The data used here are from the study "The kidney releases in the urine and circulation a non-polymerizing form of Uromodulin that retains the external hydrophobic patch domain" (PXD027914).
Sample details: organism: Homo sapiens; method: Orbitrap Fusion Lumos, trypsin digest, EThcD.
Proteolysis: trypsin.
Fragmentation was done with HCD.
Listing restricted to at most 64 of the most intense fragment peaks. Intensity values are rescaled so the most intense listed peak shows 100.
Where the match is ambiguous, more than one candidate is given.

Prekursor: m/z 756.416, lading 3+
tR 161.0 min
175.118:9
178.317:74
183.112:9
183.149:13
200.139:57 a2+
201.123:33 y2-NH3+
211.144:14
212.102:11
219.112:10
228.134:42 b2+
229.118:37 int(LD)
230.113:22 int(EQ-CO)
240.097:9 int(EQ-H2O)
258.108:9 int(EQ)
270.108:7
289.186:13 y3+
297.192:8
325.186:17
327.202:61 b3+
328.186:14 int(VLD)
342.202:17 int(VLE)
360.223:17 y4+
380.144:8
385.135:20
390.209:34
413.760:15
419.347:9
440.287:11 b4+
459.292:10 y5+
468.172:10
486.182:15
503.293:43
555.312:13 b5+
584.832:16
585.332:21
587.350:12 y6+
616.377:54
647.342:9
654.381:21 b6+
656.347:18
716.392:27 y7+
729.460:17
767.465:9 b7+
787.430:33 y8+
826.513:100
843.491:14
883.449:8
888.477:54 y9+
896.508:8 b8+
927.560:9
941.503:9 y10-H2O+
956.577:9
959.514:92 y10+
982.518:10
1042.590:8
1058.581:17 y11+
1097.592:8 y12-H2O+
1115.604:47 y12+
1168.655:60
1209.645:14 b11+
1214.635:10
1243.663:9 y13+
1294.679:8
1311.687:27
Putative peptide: NLVLDVLEQQGVATAEQVAAAK
Posterior probability: 0.90
Modified residues: none
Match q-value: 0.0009
Observed mass: 2266.226 Da